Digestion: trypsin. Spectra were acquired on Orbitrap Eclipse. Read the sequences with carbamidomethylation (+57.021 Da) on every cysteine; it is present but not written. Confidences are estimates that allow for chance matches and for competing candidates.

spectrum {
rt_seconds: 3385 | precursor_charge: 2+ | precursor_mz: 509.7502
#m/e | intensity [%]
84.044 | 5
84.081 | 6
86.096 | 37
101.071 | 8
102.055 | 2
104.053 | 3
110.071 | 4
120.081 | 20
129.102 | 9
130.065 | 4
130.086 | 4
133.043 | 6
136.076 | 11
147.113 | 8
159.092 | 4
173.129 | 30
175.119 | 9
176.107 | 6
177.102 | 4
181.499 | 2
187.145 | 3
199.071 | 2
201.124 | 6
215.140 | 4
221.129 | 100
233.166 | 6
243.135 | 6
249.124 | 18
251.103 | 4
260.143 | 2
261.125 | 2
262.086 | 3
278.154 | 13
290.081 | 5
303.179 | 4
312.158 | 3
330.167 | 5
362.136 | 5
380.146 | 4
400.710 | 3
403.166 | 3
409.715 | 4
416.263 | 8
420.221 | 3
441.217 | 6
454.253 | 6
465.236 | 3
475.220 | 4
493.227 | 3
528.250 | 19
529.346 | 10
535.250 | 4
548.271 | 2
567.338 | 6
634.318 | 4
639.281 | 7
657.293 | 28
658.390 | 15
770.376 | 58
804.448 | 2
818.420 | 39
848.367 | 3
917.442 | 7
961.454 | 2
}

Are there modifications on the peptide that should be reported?
No, none to report.

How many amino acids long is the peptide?
Its length is 8 residues.

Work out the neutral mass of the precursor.
Mass (neutral) 1017.486 Da, computed as (m/z − 1.00728) × 2.

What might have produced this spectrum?
TFIESYMK, almost certain

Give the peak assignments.
147.113 -> y1, 278.154 -> y2, 441.217 -> y3, 528.250 -> y4, 657.293 -> y5, 770.376 -> y6, 917.442 -> y7, 249.124 -> b2, 129.102 -> y1-H2O, 130.086 -> y1-NH3, 260.143 -> y2-H2O, 261.125 -> y2-NH3, 639.281 -> y5-H2O, 221.129 -> a2, 215.140 -> int(IE-CO), 243.135 -> int(IE), 251.103 -> int(SY), 312.158 -> int(IES-H2O), 330.167 -> int(IES), 362.136 -> int(ESY-H2O), 380.146 -> int(ESY), 493.227 -> int(IESY), 84.044 -> immonium E-H2O, 84.081 -> immonium K-NH3, 86.096 -> immonium L/I, 102.055 -> immonium E, 104.053 -> immonium M, 120.081 -> immonium F, 136.076 -> immonium Y
Another precursor seems to contribute: SLCELLQR/2 at m/z 509.77, with 175.119 -> y1, 201.124 -> b2, 303.179 -> y2, 416.263 -> y3, 529.346 -> y4, 658.390 -> y5, 818.420 -> y6